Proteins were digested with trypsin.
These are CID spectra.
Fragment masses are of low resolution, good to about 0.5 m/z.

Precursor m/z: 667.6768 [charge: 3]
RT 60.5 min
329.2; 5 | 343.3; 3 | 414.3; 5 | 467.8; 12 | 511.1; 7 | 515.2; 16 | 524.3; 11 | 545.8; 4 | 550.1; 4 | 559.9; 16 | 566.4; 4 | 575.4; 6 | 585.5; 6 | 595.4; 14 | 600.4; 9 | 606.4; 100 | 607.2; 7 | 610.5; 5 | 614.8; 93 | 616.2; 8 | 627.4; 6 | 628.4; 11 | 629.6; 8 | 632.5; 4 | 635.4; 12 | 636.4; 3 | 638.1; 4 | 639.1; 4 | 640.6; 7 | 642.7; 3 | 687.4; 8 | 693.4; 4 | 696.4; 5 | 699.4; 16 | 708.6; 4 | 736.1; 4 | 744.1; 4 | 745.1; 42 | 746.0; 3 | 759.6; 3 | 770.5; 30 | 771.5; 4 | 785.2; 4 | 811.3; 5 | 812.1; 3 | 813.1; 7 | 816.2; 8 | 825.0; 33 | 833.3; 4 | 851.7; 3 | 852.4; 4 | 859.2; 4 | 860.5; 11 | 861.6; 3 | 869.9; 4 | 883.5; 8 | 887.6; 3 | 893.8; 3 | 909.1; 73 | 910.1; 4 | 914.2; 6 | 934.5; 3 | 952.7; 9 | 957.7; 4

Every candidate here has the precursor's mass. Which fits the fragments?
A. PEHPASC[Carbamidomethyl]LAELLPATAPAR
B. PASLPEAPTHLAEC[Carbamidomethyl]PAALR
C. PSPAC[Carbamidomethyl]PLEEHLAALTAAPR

C - PSPAC[Carbamidomethyl]PLEEHLAALTAAPR.

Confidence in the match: 99%
Peak assignments:
y3+: 343.3
y4+: 414.3
y5+: 515.2
b10++: 559.9
y11++: 575.4
y17+++: 606.4
y6+: 628.4
y18+++: 635.4
b13++ or y13-H2O++: 687.4
y13++: 696.4
y7+: 699.4
y14++: 745.1
y8+: 770.5
y8+ 13C: 771.5
y15++: 825.0
b8+: 852.4
y16++: 860.5
y9+: 883.5
y17++: 909.1
y18++: 952.7